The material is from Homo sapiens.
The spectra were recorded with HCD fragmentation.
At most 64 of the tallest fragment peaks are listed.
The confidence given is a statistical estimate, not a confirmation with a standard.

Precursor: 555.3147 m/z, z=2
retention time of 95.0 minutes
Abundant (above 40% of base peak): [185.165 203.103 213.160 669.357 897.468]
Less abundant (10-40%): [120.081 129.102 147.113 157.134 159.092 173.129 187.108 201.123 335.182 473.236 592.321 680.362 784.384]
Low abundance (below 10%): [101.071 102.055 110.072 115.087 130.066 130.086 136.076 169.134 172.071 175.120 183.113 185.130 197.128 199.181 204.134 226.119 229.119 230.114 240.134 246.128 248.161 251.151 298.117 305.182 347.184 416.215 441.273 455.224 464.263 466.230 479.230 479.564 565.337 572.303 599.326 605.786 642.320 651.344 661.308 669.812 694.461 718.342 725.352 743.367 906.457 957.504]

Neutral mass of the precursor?
1108.615 Da, obtained as 2 × (m/z − 1.00728).

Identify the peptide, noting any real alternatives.
VILDPVGPDGK (0.99)

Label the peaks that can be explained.
y1 147.113
y2 204.134
y4 416.215
y5 473.236
y6 572.303
y7 669.357
y7(2+) 335.182
y8 784.384
y9 897.468
b2 213.160
b4 441.273
y1-H2O 129.102
y1-NH3 130.086
y2-NH3 187.108
y5-H2O 455.224
y7-H2O 651.344
a2 185.165
internal PV-CO 169.134
internal PV 197.128
internal LD-CO 201.123
internal LD 229.119
internal PVGPD 466.230

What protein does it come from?
Major vault protein (MVP, Q14764), residues 283 to 293.

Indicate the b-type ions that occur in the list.
b2 and b4.

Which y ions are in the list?
y1, y2, y4, y5, y6, y7, y8 and y9.